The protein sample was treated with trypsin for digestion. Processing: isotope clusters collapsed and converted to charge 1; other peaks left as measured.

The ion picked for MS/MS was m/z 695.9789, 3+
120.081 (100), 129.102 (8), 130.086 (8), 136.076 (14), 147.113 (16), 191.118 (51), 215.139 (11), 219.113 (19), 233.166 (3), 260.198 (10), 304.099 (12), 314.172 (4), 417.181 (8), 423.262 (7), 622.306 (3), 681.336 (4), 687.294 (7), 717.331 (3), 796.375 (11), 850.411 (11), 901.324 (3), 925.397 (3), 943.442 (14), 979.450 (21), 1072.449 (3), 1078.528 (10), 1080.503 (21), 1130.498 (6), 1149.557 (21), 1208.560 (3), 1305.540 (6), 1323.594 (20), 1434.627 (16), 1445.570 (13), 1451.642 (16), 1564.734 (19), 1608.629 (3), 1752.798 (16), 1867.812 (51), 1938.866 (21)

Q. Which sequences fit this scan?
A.
* FAN[Deamidated]GMLQDQHFDEEYIK 95%

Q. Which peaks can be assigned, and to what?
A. 120.081 (imm(F)), 129.102 (y1-H2O), 130.086 (y1-NH3), 136.076 (imm(Y)), 147.113 (y1), 191.118 (a2), 219.113 (b2), 260.198 (y2), 304.099 (internal-N[Deamidated]GM), 417.181 (internal-N[Deamidated]GML), 423.262 (y3), 717.331 (y11-H2O²⁺), 796.375 (y6), 943.442 (y7), 1080.503 (y8), 1208.560 (y9), 1323.594 (y10), 1434.627 (y11-NH3), 1451.642 (y11), 1564.734 (y12), 1752.798 (y14), 1867.812 (y15), 1938.866 (y16)